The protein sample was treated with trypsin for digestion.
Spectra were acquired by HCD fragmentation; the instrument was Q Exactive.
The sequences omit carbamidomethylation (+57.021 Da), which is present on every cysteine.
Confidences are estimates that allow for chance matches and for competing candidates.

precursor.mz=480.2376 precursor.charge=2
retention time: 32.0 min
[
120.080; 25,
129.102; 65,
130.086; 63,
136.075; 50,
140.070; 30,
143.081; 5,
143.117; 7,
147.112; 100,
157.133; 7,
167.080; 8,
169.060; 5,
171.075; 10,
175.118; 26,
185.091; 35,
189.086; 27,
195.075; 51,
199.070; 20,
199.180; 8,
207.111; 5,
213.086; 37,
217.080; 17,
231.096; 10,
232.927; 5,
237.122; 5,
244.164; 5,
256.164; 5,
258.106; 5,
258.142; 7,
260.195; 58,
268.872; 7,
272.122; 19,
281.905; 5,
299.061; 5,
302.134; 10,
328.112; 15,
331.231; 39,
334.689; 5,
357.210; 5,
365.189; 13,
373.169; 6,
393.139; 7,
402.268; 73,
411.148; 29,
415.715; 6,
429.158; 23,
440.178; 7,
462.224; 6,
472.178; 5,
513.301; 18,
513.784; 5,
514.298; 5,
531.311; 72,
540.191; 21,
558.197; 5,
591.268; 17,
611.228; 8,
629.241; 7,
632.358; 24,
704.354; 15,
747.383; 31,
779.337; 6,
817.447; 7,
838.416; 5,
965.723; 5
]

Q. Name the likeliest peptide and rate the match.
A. (pyro)-QTDTEAAIK - 0.99

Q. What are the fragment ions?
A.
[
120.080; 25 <n/a>,
129.102; 65 <y1-H2O>,
130.086; 63 <y1-NH3>,
136.075; 50 <n/a>,
140.070; 30 <n/a>,
143.081; 5 <internal-AA>,
143.117; 7 <n/a>,
147.112; 100 <y1>,
157.133; 7 <n/a>,
167.080; 8 <n/a>,
169.060; 5 <n/a>,
171.075; 10 <n/a>,
175.118; 26 <n/a>,
185.091; 35 <a2>,
189.086; 27 <internal-TD-CO>,
195.075; 51 <b2-H2O>,
199.070; 20 <internal-TD-H2O>,
199.180; 8 <n/a>,
207.111; 5 <n/a>,
213.086; 37 <b2>,
217.080; 17 <internal-TD>,
231.096; 10 <internal-TE>,
232.927; 5 <n/a>,
237.122; 5 <n/a>,
244.164; 5 <n/a>,
256.164; 5 <internal-AAI>,
258.106; 5 <n/a>,
258.142; 7 <n/a>,
260.195; 58 <y2>,
268.872; 7 <n/a>,
272.122; 19 <internal-EAA>,
281.905; 5 <n/a>,
299.061; 5 <n/a>,
302.134; 10 <internal-TEA>,
328.112; 15 <b3>,
331.231; 39 <y3>,
334.689; 5 <n/a>,
357.210; 5 <n/a>,
365.189; 13 <y7-H2O^2+>,
373.169; 6 <internal-TEAA>,
393.139; 7 <n/a>,
402.268; 73 <y4>,
411.148; 29 <b4-H2O>,
415.715; 6 <y8-H2O^2+>,
429.158; 23 <b4>,
440.178; 7 <n/a>,
462.224; 6 <n/a>,
472.178; 5 <n/a>,
513.301; 18 <y5-H2O>,
513.784; 5 <n/a>,
514.298; 5 <n/a>,
531.311; 72 <y5>,
540.191; 21 <b5-H2O>,
558.197; 5 <b5>,
591.268; 17 <n/a>,
611.228; 8 <b6-H2O>,
629.241; 7 <b6>,
632.358; 24 <y6>,
704.354; 15 <n/a>,
747.383; 31 <y7>,
779.337; 6 <n/a>,
817.447; 7 <n/a>,
838.416; 5 <n/a>,
965.723; 5 <n/a>
]

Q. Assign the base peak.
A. The peak at m/z 147.112 is y1: the last residue (K), charge 1+.

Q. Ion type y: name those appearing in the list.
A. y1, y2, y3, y4, y5, y6 and y7.

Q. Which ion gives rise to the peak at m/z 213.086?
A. Assignment for m/z 213.086: b2, i.e. the first 2 residues (QT), charge 1+.

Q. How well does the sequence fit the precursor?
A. theoretical_mz=480.2376; error=-0.1 ppm.